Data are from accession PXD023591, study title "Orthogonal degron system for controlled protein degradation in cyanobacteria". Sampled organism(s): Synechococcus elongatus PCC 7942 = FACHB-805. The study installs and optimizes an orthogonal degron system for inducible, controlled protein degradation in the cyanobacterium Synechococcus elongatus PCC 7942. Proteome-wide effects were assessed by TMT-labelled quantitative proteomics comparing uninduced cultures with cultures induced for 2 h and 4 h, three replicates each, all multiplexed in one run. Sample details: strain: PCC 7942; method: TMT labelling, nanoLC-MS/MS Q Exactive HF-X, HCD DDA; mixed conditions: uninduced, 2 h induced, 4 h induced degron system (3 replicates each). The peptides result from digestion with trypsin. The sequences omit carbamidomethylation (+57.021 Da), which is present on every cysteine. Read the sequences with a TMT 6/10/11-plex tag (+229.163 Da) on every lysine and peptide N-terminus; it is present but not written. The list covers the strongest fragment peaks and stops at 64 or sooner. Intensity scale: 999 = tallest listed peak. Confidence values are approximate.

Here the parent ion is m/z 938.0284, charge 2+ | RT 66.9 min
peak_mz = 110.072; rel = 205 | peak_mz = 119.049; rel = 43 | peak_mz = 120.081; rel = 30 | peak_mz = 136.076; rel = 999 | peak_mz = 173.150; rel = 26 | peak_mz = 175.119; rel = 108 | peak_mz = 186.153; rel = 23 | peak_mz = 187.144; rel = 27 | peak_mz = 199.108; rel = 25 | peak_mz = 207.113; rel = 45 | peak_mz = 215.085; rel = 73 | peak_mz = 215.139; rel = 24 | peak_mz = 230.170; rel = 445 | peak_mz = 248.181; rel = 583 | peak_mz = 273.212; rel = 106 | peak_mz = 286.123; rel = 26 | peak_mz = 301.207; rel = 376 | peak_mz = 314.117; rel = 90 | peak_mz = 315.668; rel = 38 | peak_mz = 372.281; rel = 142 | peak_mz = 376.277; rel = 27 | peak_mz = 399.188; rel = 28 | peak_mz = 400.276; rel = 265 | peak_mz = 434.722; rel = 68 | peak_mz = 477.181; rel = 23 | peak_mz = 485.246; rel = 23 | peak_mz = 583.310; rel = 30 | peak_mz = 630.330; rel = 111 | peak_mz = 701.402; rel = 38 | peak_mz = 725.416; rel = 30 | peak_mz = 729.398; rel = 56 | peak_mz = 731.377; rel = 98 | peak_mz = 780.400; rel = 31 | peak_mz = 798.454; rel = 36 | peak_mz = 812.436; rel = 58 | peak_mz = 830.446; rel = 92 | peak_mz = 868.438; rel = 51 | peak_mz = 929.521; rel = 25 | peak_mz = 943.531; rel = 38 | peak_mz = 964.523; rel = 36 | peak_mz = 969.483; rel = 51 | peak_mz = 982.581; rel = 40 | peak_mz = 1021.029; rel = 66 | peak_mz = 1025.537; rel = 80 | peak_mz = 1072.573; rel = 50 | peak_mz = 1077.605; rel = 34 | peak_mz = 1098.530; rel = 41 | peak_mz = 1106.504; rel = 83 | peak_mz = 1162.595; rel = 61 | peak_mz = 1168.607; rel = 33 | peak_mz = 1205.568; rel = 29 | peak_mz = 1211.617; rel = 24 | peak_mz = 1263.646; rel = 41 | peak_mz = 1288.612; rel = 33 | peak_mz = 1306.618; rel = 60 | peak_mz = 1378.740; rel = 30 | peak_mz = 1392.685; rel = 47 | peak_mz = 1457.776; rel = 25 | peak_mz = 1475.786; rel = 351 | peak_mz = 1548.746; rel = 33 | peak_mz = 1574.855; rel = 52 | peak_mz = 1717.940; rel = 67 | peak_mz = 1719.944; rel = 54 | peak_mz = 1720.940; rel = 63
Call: AVPTAELAIYNSGAIR (prob. 0.99)
Formula: C81[13C]4H140N21[15N]O25; Theoretical neutral mass: 1874.0465 Da; Error: -2.2 ppm; Explained intensity: 54%; Bonds covered: 8 of 15; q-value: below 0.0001; Precursor neutral mass: 1874.042 Da
Ions assigned:
- y1, 175.119
- y7, 780.400
- y9, 964.523
- y10, 1077.605
- y13, 1378.740
- y14, 1475.786
- y15, 1574.855
- b1, 301.207
- b2, 400.276
- b6, 798.454
- b8, 982.581
- y14-H2O, 1457.776
- y14-H2O²⁺, 729.398
- a1, 273.212
- a2, 372.281
- precursor-NH3²⁺, 929.521
- PT internal, 199.108
- PTAE internal, 399.188
- PTAELA internal, 583.310
- imm Y, 136.076
- intact tag, 230.170